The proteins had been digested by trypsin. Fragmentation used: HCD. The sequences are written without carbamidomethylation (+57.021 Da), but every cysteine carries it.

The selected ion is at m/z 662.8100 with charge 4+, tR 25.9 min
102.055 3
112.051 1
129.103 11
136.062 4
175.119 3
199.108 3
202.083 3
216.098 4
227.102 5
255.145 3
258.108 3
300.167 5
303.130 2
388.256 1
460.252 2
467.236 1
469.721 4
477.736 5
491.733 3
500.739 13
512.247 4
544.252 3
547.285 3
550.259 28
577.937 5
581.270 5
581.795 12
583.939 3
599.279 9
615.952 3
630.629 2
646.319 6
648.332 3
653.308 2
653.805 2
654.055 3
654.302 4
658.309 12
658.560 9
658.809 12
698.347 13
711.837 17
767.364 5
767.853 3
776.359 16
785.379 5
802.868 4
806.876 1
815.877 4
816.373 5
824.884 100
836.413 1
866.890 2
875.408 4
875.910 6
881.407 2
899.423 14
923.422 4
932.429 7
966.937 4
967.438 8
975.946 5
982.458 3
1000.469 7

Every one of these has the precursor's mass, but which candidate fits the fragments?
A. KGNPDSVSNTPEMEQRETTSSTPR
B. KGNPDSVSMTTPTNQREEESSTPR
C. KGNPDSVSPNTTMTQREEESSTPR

A - KGNPDSVSNTPEMEQRETTSSTPR. Tally of matched b and y ions: 22 for A, 13 for B and 12 for C.

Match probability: 99%
Assigned peaks: 175.119: y1, 460.252: y4, 547.285: y5, 648.332: y6, 581.795: y10^2+, 646.319: y11^2+, 711.837: y12^2+, 776.359: y13^2+, 824.884: y14^2+, 550.259: y14^3+, 875.408: y15^2+, 583.939: y15^3+, 932.429: y16^2+, 975.946: y17^2+, 300.167: b3, 512.247: b5, 599.279: b6, 698.347: b7, 785.379: b8, 899.423: b9, 1000.469: b10, 500.739: b10^2+, 255.145: y2-17, 815.877: y14-18^2+, 816.373: y14-17^2+, 866.890: y15-17^2+, 923.422: y16-18^2+, 966.937: y17-18^2+, 967.438: y17-17^2+, 581.270: b6-18, 767.364: b8-18, 881.407: b9-18, 982.458: b10-18, 491.733: b10-18^2+, 658.309: parent-18^4+, 658.560: parent-17^4+, 199.108: int TP, 202.083: int SN, 216.098: int NT, 227.102: int PE, 258.108: int EQ, 303.130: int SNT, 102.055: imm. E, 658.809: parent-17^4+ M+1, 875.910: y15^2+ M+1